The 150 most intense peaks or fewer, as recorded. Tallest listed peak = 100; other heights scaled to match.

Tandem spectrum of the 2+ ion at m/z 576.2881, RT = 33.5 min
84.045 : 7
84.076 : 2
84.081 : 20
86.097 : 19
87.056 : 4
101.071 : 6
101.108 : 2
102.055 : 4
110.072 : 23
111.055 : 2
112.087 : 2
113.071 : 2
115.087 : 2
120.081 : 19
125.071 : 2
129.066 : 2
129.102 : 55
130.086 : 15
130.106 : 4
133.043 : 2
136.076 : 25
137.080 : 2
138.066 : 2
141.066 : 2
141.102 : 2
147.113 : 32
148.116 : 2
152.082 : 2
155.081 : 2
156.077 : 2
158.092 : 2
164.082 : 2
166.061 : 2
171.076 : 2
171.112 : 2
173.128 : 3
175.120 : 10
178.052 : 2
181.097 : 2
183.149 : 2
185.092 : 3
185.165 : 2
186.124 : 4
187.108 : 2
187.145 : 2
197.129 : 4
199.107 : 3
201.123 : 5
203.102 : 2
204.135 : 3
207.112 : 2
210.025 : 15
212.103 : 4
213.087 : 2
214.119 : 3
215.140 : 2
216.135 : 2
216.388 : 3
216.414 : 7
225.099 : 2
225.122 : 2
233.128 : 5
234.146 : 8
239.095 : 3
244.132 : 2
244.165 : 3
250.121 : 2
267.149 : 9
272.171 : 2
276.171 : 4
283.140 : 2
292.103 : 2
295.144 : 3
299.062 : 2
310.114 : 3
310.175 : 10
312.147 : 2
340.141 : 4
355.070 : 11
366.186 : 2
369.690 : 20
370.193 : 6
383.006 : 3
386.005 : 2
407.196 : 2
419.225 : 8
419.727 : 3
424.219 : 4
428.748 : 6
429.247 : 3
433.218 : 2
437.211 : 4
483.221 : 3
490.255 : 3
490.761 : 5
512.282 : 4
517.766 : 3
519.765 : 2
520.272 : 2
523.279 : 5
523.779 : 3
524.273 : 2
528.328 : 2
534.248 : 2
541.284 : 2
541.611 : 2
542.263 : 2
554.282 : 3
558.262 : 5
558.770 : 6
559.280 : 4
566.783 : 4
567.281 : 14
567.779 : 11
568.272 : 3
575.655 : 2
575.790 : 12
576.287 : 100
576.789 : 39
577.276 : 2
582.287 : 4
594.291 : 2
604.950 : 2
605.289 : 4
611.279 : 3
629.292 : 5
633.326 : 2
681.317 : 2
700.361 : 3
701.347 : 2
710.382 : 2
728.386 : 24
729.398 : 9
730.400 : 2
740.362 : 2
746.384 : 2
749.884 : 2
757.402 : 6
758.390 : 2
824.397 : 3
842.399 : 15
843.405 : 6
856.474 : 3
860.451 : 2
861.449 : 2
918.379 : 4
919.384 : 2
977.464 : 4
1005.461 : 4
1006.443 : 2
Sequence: no confident match

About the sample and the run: Derived from Mus musculus. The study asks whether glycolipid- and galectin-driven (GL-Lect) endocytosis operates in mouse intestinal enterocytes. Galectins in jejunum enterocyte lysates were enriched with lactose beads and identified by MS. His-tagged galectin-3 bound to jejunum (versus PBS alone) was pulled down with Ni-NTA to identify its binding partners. Sample details: strain: C57BL/6; material: jejunum enterocytes. Digestion protease: trypsin. For these spectra the fragmentation method was HCD.